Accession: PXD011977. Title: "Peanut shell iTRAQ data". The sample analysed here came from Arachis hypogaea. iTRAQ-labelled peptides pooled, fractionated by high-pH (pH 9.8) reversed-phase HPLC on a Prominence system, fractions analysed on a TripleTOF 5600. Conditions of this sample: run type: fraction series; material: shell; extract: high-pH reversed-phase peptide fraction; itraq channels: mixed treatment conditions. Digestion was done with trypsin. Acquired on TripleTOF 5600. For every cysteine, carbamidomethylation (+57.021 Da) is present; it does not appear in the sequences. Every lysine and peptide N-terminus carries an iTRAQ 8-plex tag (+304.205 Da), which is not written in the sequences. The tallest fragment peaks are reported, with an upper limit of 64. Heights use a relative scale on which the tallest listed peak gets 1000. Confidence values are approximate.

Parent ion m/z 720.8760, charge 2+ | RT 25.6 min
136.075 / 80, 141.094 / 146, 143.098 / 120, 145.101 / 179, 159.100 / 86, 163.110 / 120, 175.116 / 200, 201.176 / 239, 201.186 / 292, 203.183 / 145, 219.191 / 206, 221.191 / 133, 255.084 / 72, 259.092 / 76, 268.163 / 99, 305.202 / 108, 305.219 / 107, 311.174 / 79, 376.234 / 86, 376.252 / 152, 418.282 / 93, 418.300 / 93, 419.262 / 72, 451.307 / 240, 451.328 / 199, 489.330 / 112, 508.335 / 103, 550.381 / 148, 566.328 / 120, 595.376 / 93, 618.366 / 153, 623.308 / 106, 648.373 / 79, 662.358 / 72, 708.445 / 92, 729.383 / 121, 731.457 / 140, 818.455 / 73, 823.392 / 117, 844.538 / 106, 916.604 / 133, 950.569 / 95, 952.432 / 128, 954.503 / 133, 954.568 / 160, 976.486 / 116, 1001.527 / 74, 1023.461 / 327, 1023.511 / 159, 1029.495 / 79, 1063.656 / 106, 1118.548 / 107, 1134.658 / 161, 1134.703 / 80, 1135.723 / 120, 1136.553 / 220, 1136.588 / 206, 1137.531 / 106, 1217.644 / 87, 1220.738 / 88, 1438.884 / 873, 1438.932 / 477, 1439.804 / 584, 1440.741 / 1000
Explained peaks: 175.116 is y1 | 418.300 is b1 | 489.330 is b2 | 618.366 is b3 | 623.308 is y5 | 818.455 is b5 | 823.392 is y7 | 952.432 is y8 | 1023.461 is y9
Leading candidate: IAEAEATFER (90%)
Modified residues: only the fixed ones | Elemental formula: C56[13C]7H101N16[15N]O21 | Error: -13.1 ppm | Bonds covered: 5 of 9 | Source protein: Major facilitator superfamily (MFS) profile domain-containing protein (Ahy_B05g074807, A0A444YZT5) | Species: Arachis hypogaea | Neutral mass: 1439.737 Da